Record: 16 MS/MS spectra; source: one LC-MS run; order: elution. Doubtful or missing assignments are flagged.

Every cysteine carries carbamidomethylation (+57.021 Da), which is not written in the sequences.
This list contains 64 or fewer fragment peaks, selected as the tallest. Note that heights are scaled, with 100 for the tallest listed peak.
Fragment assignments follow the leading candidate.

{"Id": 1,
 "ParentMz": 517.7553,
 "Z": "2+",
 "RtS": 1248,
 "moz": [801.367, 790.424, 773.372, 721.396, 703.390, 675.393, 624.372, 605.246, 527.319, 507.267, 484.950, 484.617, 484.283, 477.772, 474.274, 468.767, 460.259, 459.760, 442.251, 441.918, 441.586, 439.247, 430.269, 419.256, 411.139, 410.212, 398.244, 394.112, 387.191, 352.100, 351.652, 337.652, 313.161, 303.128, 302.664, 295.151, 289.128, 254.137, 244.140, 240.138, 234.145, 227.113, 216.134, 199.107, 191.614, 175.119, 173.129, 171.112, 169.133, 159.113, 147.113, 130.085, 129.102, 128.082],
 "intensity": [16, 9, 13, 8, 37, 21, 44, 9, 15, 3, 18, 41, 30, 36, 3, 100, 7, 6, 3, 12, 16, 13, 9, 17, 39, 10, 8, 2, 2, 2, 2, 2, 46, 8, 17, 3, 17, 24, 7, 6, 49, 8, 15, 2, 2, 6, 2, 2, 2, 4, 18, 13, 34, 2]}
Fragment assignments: [(147.113, "y1 +K"), (234.145, "y2 +S"), (430.269, "y4 +PV"), (527.319, "y5 +P"), (624.372, "y6 +P"), (244.140, "b2 +SR"), (411.139, "b3 +S[+79.9663]"), (605.246, "b5 +PP"), (303.128, "b5^2"), (351.652, "b6^2 +P"), (801.367, "b7 +V"), (129.102, "y1-H2O"), (130.085, "y1-NH3"), (216.134, "y2-H2O"), (227.113, "b2-NH3"), (313.161, "b3-H3PO4"), (394.112, "b3-NH3"), (410.212, "b4-H3PO4"), (507.267, "b5-H3PO4"), (254.137, "b5-H3PO4^2"), (302.664, "b6-H3PO4^2"), (703.390, "b7-H3PO4"), (790.424, "b8-H3PO4"), (773.372, "a7"), (468.767, "p-H3PO4^2")]
Ranked matches:
1. SRS[+79.9663]PPPVSK (very high, 99%)
Share of listed intensity explained: 65%
Protein match: Serine/arginine-rich splicing factor 2 (SRSF2, Q01130)
Organism: Homo sapiens
Precursor neutral mass: 1033.496 Da

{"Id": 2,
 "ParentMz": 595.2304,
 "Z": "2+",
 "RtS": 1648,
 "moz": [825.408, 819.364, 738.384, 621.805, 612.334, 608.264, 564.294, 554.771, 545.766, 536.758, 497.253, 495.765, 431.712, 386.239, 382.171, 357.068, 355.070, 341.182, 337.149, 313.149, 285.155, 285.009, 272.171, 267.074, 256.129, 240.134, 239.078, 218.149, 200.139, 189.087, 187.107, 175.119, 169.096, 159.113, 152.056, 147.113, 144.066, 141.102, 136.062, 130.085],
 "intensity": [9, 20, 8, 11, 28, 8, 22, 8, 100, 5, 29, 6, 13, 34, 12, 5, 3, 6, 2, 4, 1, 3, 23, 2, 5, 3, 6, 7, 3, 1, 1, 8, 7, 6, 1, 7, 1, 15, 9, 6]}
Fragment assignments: [(147.113, "y1 +K"), (218.149, "y2 +A"), (386.239, "y4 +PA"), (612.334, "y6 +PE"), (267.074, "b2 +S[+79.9663]V"), (130.085, "y1-NH3"), (200.139, "y2-H2O"), (341.182, "y7-H3PO4^2"), (825.408, "y9-H3PO4"), (169.096, "b2-H3PO4"), (256.129, "b3-H3PO4"), (313.149, "b4-H3PO4"), (239.078, "a2"), (240.134, "internal PAA")]
Ranked matches:
1. S[+79.9663]VSGS[+79.9663]PEPAAK (very high, 98%)
Share of listed intensity explained: 28%
Protein match: Serine/arginine repetitive matrix protein 1 (SRRM1, Q8IYB3)
Organism: Homo sapiens
Precursor neutral mass: 1188.446 Da

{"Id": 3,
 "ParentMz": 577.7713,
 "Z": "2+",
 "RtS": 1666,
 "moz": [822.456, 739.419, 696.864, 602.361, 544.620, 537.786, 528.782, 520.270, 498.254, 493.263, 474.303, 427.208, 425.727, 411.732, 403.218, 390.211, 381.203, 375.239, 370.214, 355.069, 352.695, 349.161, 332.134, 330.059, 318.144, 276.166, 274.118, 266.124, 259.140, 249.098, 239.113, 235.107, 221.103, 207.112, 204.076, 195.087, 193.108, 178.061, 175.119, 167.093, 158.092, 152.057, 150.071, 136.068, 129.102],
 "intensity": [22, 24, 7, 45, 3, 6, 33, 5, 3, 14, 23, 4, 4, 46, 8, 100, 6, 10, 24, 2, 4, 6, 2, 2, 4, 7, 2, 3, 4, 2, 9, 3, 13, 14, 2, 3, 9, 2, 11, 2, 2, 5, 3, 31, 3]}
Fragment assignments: [(175.119, "y1 +R"), (276.166, "y2 +T"), (375.239, "y3 +V"), (474.303, "y4 +V"), (602.361, "y5 +Q"), (739.419, "y6 +H"), (370.214, "y6^2"), (235.107, "b2 +AY"), (158.092, "y1-NH3"), (259.140, "y2-NH3"), (822.456, "y7-H3PO4"), (411.732, "y7-H3PO4^2"), (493.263, "y8-H3PO4^2"), (318.144, "b3-H3PO4"), (207.112, "a2"), (528.782, "p-H3PO4^2"), (266.124, "internal HQ")]
Ranked matches:
1. AYT[+79.9663]HQVVTR (very high, 99%)
Share of listed intensity explained: 54%
Protein match: Cyclin-dependent kinase 7 (CDK7, P50613)
Organism: Homo sapiens
Precursor neutral mass: 1153.528 Da

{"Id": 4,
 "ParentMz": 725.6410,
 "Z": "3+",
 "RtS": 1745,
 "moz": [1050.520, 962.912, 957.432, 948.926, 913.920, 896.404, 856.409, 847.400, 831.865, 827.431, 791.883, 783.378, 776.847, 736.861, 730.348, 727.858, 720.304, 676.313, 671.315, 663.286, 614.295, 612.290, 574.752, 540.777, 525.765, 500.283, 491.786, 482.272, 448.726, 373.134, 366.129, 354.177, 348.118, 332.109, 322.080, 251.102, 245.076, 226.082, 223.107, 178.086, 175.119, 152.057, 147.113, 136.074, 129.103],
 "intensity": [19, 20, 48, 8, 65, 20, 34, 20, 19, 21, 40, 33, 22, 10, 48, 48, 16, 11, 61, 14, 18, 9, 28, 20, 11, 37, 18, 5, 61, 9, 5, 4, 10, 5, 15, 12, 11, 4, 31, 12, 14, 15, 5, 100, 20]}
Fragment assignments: [(175.119, "y1 +R"), (730.348, "y6"), (663.286, "y11^2"), (720.304, "y12^2 +N"), (776.847, "y13^2 +L"), (962.912, "y16^2 +DEQ"), (251.102, "b2 +YS"), (366.129, "b3 +D"), (614.295, "y11-H3PO4^2"), (671.315, "y12-H3PO4^2"), (727.858, "y13-H3PO4^2"), (791.883, "y14-H3PO4^2"), (831.865, "y14-H2O^2"), (856.409, "y15-H3PO4^2"), (913.920, "y16-H3PO4^2"), (957.432, "y17-H3PO4^2"), (348.118, "b3-H2O"), (223.107, "a2"), (245.076, "internal DE"), (332.109, "internal SDE"), (373.134, "internal DEQ"), (136.074, "Y immonium")]
Ranked matches:
1. YSDEQLNSGRQS[+79.9663]PSQNER (high, 85%)
2. YSDEQLNS[+79.9663]GRQSPSQNER (very low, 15%)
These differ only in where the modification sits.
Share of listed intensity explained: 61%
Protein match: Adenomatous polyposis coli protein (APC, P25054)
Organism: Homo sapiens
Precursor neutral mass: 2173.901 Da

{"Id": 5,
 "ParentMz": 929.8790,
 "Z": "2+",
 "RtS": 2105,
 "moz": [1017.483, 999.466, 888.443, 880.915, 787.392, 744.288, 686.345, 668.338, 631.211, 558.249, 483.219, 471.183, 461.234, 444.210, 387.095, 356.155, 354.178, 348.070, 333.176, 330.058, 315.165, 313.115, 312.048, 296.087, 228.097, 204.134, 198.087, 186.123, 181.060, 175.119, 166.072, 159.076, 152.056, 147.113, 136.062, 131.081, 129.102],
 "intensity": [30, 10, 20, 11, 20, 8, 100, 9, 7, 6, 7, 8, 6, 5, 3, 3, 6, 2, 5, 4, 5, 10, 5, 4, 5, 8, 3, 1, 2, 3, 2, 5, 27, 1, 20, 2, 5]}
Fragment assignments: [(147.113, "y1 +K"), (204.134, "y2 +G"), (333.176, "y3 +E"), (461.234, "y4 +Q"), (686.345, "y7 +PGA"), (787.392, "y8 +T"), (888.443, "y9 +T"), (1017.483, "y10 +E"), (159.076, "b2 +SA"), (129.102, "y1-H2O"), (186.123, "y2-H2O"), (315.165, "y3-H2O"), (444.210, "y4-NH3"), (668.338, "y7-H2O"), (999.466, "y10-H2O"), (228.097, "b3-H3PO4"), (356.155, "b4-H3PO4"), (471.183, "b5-H3PO4"), (631.211, "b6-H3PO4"), (131.081, "a2"), (354.178, "internal PGAQ"), (483.219, "internal PGAQE")]
Ranked matches:
1. SAS[+79.9663]QDCIETTPGAQEGK (very high, 98%)
Share of listed intensity explained: 71%
Protein match: Amyloid-beta A4 precursor protein-binding family A member 2 (APBA2, Q99767)
Organism: Homo sapiens
Precursor neutral mass: 1857.743 Da

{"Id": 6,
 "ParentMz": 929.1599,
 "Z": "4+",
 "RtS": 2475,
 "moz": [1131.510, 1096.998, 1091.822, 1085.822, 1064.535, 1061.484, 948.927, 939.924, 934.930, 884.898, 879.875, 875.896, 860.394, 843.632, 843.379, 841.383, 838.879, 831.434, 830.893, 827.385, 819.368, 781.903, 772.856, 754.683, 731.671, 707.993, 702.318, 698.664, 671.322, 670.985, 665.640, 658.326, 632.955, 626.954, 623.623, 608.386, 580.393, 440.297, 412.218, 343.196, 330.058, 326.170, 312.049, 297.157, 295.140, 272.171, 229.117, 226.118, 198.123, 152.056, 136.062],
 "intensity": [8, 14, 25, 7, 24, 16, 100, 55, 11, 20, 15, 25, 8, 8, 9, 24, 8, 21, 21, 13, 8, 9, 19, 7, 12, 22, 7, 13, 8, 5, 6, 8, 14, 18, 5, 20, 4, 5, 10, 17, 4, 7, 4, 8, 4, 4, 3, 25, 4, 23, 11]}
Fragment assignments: [(343.196, "y3 +PQV"), (440.297, "b4"), (608.386, "b6 +PA"), (1064.535, "b10"), (658.326, "b13^2 +GGH"), (772.856, "b15^2 +ND"), (841.383, "b16^2 +H"), (884.898, "b17^2 +S"), (948.927, "b18^2 +Q"), (632.955, "b18^3"), (1061.484, "b20^2 +PQ"), (707.993, "b20^3"), (1096.998, "b21^2 +A"), (731.671, "b21^3"), (229.117, "y2-NH3"), (326.170, "y3-NH3"), (412.218, "y4-H3PO4"), (843.379, "y7-H2O"), (860.394, "y16-H3PO4^2"), (875.896, "b17-H2O^2"), (939.924, "b18-H2O^2"), (1131.510, "b22-H2O^2"), (580.393, "a6"), (198.123, "internal QP-CO"), (226.118, "internal QP"), (297.157, "internal PQA")]
Ranked matches:
1. RLLGPAPEDDGGHNDHSQPQASQDQDSHTLS[+79.9663]PQV (moderate, 70%)
2. RLLGPAPEDDGGHNDHSQPQAS[+79.9663]QDQDSHTLSPQV (very low, 10%)
3. RLLGPAPEDDGGHNDHSQPQASQDQDS[+79.9663]HTLSPQV (very low, 5%)
4. other (very low, 15%)
These differ only in where the modification sits.
Protein match: Zinc finger protein 592 (ZNF592, Q92610)
Organism: Homo sapiens
Precursor neutral mass: 3712.610 Da

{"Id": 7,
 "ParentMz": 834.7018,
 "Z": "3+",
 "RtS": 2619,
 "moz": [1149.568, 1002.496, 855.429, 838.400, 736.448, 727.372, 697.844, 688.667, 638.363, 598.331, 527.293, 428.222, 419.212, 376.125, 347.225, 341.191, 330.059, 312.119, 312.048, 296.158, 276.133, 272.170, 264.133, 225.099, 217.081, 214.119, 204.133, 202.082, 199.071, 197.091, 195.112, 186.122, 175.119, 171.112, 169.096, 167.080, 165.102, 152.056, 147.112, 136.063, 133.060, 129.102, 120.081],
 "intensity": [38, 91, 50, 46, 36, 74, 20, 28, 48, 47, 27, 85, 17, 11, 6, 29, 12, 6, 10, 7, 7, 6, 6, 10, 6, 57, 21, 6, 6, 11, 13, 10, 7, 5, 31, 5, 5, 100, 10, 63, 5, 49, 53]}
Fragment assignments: [(147.112, "y1 +K"), (204.133, "y2 +G"), (341.191, "y3 +H"), (428.222, "y4 +S"), (527.293, "y5 +V"), (598.331, "y6 +A"), (727.372, "y7 +E"), (855.429, "y8 +Q"), (1002.496, "y9 +F"), (1149.568, "y10 +F"), (214.119, "b2 +VN"), (129.102, "y1-H2O"), (838.400, "y8-NH3"), (419.212, "y8-H2O^2"), (197.091, "b2-NH3"), (186.122, "a2"), (171.112, "internal AV"), (199.071, "internal ES-H2O"), (217.081, "internal ES"), (225.099, "internal SH"), (276.133, "internal FQ"), (120.081, "F immonium")]
Ranked matches:
1. VNS[+79.9663]NGKESPGSSEFFQEAVSHGK (low, 40%)
2. VNSNGKES[+79.9663]PGSSEFFQEAVSHGK (very low, 35%)
3. VNSNGKESPGS[+79.9663]SEFFQEAVSHGK (very low, 10%)
4. VNSNGKESPGSS[+79.9663]EFFQEAVSHGK (very low, 10%)
These differ only in where the modification sits.
Protein match: Mesoderm induction early response protein 1 (MIER1, Q8N108)
Organism: Homo sapiens
Precursor neutral mass: 2501.084 Da

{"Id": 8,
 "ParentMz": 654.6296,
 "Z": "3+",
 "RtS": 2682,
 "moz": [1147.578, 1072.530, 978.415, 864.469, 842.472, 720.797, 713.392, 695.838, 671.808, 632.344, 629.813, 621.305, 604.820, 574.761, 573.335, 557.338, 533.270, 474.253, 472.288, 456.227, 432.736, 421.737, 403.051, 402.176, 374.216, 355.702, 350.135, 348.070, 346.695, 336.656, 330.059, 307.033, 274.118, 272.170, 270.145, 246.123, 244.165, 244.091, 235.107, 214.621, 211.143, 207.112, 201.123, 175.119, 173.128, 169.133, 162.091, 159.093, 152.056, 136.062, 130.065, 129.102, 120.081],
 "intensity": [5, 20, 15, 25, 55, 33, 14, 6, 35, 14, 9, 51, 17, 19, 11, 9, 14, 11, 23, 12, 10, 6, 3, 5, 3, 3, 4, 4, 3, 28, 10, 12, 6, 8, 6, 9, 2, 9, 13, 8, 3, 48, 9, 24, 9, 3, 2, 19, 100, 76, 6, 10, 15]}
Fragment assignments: [(175.119, "y1 +R"), (472.288, "y4 +PSL"), (573.335, "y5 +T"), (355.702, "y6^2 +H"), (864.469, "y8 +PG"), (432.736, "y8^2"), (201.123, "b2 +LS"), (346.695, "y6-H2O^2"), (474.253, "y9-H3PO4^2"), (1147.578, "y11-H3PO4"), (695.838, "y13-H3PO4^2"), (270.145, "b3-H2O"), (456.227, "b4-H2O"), (173.128, "a2"), (159.093, "W immonium")]
Ranked matches:
1. LSSWDQAET[+79.9663]PGHTPSLR (very high, 99%)
Share of listed intensity explained: 20%
Protein match: Splicing factor 3B subunit 1 (SF3B1, O75533)
Organism: Homo sapiens
Precursor neutral mass: 1960.867 Da

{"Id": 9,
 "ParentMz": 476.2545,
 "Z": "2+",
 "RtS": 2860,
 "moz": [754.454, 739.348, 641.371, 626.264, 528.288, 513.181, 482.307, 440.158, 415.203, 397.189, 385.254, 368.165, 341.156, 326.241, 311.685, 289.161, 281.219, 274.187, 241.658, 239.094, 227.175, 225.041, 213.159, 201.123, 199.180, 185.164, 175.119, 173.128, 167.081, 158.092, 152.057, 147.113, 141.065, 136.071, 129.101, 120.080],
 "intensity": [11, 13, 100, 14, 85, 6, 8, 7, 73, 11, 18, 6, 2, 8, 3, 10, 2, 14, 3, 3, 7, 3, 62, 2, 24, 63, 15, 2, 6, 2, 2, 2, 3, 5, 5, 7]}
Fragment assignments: [(175.119, "y1 +R"), (289.161, "y3 +GG"), (513.181, "y5 +GS[+79.9663]"), (626.264, "y6 +I"), (739.348, "y7 +I"), (213.159, "b2 +VL"), (326.241, "b3 +I"), (158.092, "y1-NH3"), (415.203, "y5-H3PO4"), (528.288, "y6-H3PO4"), (641.371, "y7-H3PO4"), (754.454, "y8-H3PO4"), (185.164, "a2"), (199.180, "internal LI-CO"), (227.175, "internal LI")]
Ranked matches:
1. VLIIGS[+79.9663]GGR (very high, 99%)
Share of listed intensity explained: 81%
Protein match: Trifunctional purine biosynthetic protein adenosine-3 (GART, P22102)
Organism: Homo sapiens
Precursor neutral mass: 950.494 Da

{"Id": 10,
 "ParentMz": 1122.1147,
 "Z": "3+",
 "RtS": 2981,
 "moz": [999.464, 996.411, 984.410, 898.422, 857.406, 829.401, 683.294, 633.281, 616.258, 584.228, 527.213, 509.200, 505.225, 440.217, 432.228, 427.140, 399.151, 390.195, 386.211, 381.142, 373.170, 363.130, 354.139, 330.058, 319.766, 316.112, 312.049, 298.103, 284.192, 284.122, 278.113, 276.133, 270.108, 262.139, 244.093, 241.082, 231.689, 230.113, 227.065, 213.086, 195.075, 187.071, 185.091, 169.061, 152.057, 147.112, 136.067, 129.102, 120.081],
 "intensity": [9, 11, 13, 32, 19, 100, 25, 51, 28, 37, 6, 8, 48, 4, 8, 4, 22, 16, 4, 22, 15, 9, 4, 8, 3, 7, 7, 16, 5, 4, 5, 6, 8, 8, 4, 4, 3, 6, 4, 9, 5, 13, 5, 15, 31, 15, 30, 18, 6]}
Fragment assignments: [(147.112, "y1 +K"), (262.139, "y2 +D"), (390.195, "y3 +Q"), (505.225, "y4 +D"), (633.281, "y5 +Q"), (829.401, "y7 +PV"), (996.411, "y8 +S[+79.9663]"), (187.071, "b2 +EG"), (316.112, "b3 +E"), (129.102, "y1-H2O"), (373.170, "y3-NH3"), (616.258, "y5-NH3"), (898.422, "y8-H3PO4"), (169.061, "b2-H2O"), (298.103, "b3-H2O"), (399.151, "b4-H2O"), (527.213, "b5-H2O"), (584.228, "b6-H2O"), (683.294, "b7-H2O"), (230.113, "internal TQ"), (244.093, "internal QD"), (276.133, "internal FQ"), (284.122, "internal PAD"), (120.081, "F immonium")]
Ranked matches:
1. EGETQGVAFEHES[+79.9663]PADFQNSQS[+79.9663]PVQDQDK (moderate, 75%)
2. EGETQGVAFEHESPADFQNS[+79.9663]QS[+79.9663]PVQDQDK (very low, 15%)
These differ only in where the modification sits.
Protein match: RNA-binding protein 6 (RBM6, P78332)
Organism: Homo sapiens
Precursor neutral mass: 3363.322 Da

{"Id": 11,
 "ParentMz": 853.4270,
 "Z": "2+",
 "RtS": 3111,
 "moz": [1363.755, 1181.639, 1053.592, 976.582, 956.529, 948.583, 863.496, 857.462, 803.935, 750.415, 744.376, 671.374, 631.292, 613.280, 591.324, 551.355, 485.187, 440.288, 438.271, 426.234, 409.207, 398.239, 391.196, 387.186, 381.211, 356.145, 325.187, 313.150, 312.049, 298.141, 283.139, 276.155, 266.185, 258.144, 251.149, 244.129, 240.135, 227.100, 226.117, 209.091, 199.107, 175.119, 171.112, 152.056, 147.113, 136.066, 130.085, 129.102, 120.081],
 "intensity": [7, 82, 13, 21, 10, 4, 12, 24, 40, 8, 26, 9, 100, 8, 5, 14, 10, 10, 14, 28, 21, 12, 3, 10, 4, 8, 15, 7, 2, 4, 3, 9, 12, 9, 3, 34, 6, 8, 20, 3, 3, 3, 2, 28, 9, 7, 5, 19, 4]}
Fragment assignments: [(147.113, "y1 +K"), (276.155, "y2 +E"), (631.292, "y5 +PEE"), (744.376, "y6 +L"), (857.462, "y7 +L"), (956.529, "y8 +V"), (1181.639, "y10 +PQ"), (591.324, "y10^2"), (244.129, "b2 +KD"), (129.102, "y1-H2O"), (130.085, "y1-NH3"), (258.144, "y2-H2O"), (387.186, "y3-H2O"), (613.280, "y5-H2O"), (1363.755, "y12-H3PO4"), (226.117, "b2-H2O"), (227.100, "b2-NH3"), (313.150, "b3-H3PO4"), (426.234, "b4-H3PO4"), (750.415, "b7-H3PO4"), (863.496, "b8-H3PO4"), (976.582, "b9-H3PO4"), (803.935, "p-H3PO4^2"), (325.187, "internal PQV"), (356.145, "internal PEE"), (438.271, "internal IPQV"), (485.187, "internal PEEE"), (551.355, "internal PQVLL")]
Ranked matches:
1. KDS[+79.9663]IPQVLLPEEEK with an M+1 precursor (high, 90%)
Share of listed intensity explained: 78%
Precursor neutral mass: 1704.839 Da (M+1 peak)

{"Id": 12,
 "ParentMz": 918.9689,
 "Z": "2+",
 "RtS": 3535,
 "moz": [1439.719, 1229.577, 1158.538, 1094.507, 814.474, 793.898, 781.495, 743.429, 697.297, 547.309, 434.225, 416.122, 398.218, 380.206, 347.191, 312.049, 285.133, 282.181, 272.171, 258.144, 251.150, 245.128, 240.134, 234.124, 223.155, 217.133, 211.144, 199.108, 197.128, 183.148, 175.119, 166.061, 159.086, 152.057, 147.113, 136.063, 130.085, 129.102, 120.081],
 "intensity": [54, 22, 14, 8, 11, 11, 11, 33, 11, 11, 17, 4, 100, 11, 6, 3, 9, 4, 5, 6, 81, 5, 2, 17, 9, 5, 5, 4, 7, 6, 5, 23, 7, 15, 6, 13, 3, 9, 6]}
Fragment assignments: [(147.113, "y1 +K"), (347.191, "y3 +AE"), (434.225, "y4 +S"), (547.309, "y5 +I"), (743.429, "y7 +PV"), (814.474, "y8 +A"), (1158.538, "y10 +TY[+79.9663]"), (1229.577, "y11 +A"), (1439.719, "y13 +PL"), (793.898, "y14^2 +F"), (251.150, "b2 +IH"), (398.218, "b3 +F"), (1094.507, "b9"), (129.102, "y1-H2O"), (130.085, "y1-NH3"), (258.144, "y2-H2O"), (380.206, "b3-H2O"), (223.155, "a2"), (183.148, "internal PL-CO"), (197.128, "internal PV"), (211.144, "internal PL"), (217.133, "internal FP-CO"), (245.128, "internal FP"), (282.181, "internal PLA"), (285.133, "internal HF"), (416.122, "internal ATY[+79.9663]"), (697.297, "internal PLATY[+79.9663]A"), (120.081, "F immonium")]
Ranked matches:
1. IHFPLATY[+79.9663]APVISAEK (very high, 99%)
Share of listed intensity explained: 82%
Precursor neutral mass: 1835.923 Da

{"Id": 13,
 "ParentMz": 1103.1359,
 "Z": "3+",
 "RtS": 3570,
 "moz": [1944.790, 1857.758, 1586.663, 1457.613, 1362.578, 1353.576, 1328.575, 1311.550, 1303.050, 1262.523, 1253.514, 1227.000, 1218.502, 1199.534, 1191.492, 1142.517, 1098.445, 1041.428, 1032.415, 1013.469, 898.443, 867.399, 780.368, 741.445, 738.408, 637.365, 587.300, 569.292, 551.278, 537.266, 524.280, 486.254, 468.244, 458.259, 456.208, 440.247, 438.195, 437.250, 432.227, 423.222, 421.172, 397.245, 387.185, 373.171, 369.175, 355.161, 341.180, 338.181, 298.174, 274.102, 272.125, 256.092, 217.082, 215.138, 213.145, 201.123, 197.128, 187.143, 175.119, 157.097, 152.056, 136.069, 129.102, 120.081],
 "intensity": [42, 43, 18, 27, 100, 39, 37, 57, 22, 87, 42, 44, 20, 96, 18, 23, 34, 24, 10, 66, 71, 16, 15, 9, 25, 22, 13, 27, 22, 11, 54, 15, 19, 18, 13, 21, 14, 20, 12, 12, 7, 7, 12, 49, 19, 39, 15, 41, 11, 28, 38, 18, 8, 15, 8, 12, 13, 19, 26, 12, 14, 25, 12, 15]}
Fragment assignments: [(175.119, "y1 +R"), (338.181, "y2 +Y"), (437.250, "y3 +V"), (524.280, "y4 +S"), (637.365, "y5 +L"), (738.408, "y6 +T"), (898.443, "y7 +C"), (1013.469, "y8 +D"), (1142.517, "y9 +E"), (1199.534, "y10 +G"), (1328.575, "y11 +E"), (1457.613, "y12 +E"), (1586.663, "y13 +E"), (157.097, "b2 +VG"), (272.125, "b3 +D"), (373.171, "b4 +T"), (486.254, "b5 +I"), (587.300, "b6 +T"), (1311.550, "y11-NH3"), (1857.758, "y16-H3PO4"), (1944.790, "y17-H3PO4"), (1041.428, "y18-H3PO4^2"), (1098.445, "y19-H3PO4^2"), (1191.492, "y20-H3PO4^2"), (1227.000, "y21-H3PO4^2"), (1262.523, "y22-H3PO4^2"), (1362.578, "y24-H3PO4^2"), (355.161, "b4-H2O"), (468.244, "b5-H2O"), (569.292, "b6-H2O"), (129.102, "a2"), (458.259, "a5"), (187.143, "internal TI-CO"), (197.128, "internal TI-H2O"), (201.123, "internal TV"), (215.138, "internal TI"), (217.082, "internal DT"), (256.092, "internal GDT-H2O"), (274.102, "internal GDT"), (387.185, "internal GDTI")]
Ranked matches:
1. VGDTITVAAWNHSAS[+79.9663]MEEEGEDCTLSVYR (high, 90%)
2. VGDTITVAAWNHS[+79.9663]ASMEEEGEDCTLSVYR (very low, 10%)
These differ only in where the modification sits.
Share of listed intensity explained: 77%
Protein match: Leucine zipper protein 1 (LUZP1, Q86V48)
Organism: Homo sapiens
Precursor neutral mass: 3306.386 Da

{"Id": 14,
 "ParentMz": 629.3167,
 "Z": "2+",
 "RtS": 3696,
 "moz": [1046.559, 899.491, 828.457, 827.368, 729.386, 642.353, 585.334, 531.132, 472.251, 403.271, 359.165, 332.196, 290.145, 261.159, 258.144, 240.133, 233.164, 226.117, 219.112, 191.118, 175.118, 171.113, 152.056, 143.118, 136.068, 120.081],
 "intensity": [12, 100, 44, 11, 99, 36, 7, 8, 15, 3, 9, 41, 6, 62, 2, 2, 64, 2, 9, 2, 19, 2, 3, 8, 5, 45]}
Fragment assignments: [(175.118, "y1 +R"), (290.145, "y2 +D"), (827.368, "y7"), (261.159, "b2 +IF"), (332.196, "b3 +A"), (359.165, "y3-H3PO4"), (472.251, "y4-H3PO4"), (585.334, "y5-H3PO4"), (642.353, "y6-H3PO4"), (729.386, "y7-H3PO4"), (828.457, "y8-H3PO4"), (899.491, "y9-H3PO4"), (1046.559, "y10-H3PO4"), (233.164, "a2"), (143.118, "internal AV-CO"), (171.113, "internal AV"), (191.118, "internal FA-CO"), (219.112, "internal FA"), (240.133, "internal AVS-H2O"), (258.144, "internal AVS"), (120.081, "F immonium")]
Ranked matches:
1. IFAVSGLIS[+79.9663]DR (very high, 99%)
Share of listed intensity explained: 97%
Protein match: E3 ubiquitin-protein ligase RNF220 (RNF220, Q5VTB9)
Organism: Homo sapiens
Precursor neutral mass: 1256.619 Da

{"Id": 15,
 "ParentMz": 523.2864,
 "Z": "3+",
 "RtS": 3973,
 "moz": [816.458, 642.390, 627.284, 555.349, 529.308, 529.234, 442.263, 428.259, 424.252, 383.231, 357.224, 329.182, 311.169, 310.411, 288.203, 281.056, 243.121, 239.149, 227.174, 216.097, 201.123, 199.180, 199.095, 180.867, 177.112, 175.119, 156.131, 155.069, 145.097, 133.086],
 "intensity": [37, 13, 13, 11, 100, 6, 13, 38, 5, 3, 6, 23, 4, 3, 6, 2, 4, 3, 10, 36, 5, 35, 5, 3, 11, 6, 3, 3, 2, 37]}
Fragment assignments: [(175.119, "y1 +R"), (288.203, "y2 +L"), (627.284, "y5 +TAS[+79.9663]"), (227.174, "b2 +LI"), (442.263, "b4 +SQ"), (555.349, "b5 +I"), (357.224, "y3-H3PO4"), (428.259, "y4-H3PO4"), (529.308, "y5-H3PO4"), (642.390, "y6-H3PO4"), (816.458, "y8-H3PO4"), (424.252, "b4-H2O"), (199.180, "a2"), (201.123, "internal IS"), (216.097, "internal SQ"), (311.169, "internal ISQ-H2O"), (329.182, "internal ISQ")]
Ranked matches:
1. LISQIVSSITAS[+79.9663]LR (very high, 99%)
Share of listed intensity explained: 81%
Precursor neutral mass: 1566.837 Da

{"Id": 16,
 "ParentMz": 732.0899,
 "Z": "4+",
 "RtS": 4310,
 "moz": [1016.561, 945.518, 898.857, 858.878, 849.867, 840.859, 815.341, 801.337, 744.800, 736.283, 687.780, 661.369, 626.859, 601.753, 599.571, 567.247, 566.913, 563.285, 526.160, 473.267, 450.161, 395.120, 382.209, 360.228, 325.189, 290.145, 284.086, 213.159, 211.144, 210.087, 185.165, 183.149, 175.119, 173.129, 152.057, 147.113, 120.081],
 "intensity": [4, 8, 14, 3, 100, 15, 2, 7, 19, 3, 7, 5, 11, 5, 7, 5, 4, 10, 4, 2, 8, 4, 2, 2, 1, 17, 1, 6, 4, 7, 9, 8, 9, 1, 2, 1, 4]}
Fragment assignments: [(175.119, "y1 +R"), (290.145, "y2 +D"), (567.247, "y9^2"), (898.857, "y15^2"), (599.571, "y15^3"), (213.159, "b2 +VI"), (360.228, "b3 +F"), (945.518, "b9"), (1016.561, "b10 +A"), (601.753, "y10-H3PO4^2"), (687.780, "y12-H3PO4^2"), (744.800, "y13-H3PO4^2"), (801.337, "y14-H3PO4^2"), (849.867, "y15-H3PO4^2"), (185.165, "a2"), (183.149, "internal IP-CO"), (211.144, "internal IP"), (325.189, "internal PLN"), (382.209, "internal PLNG"), (120.081, "F immonium")]
Ranked matches:
1. VIFWSALAGAIPLNGDS[+79.9663]EEEANRDDR (high, 90%)
Share of listed intensity explained: 74%
Protein match: Large subunit GTPase 1 homolog (LSG1, Q9H089)
Organism: Homo sapiens
Precursor neutral mass: 2924.330 Da

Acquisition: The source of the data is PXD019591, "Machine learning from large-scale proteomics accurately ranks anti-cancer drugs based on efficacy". Taxonomy: Homo sapiens. Sample details: material: cancer cell line. Protein digestion was performed with trypsin. Recorded on Q Exactive Plus.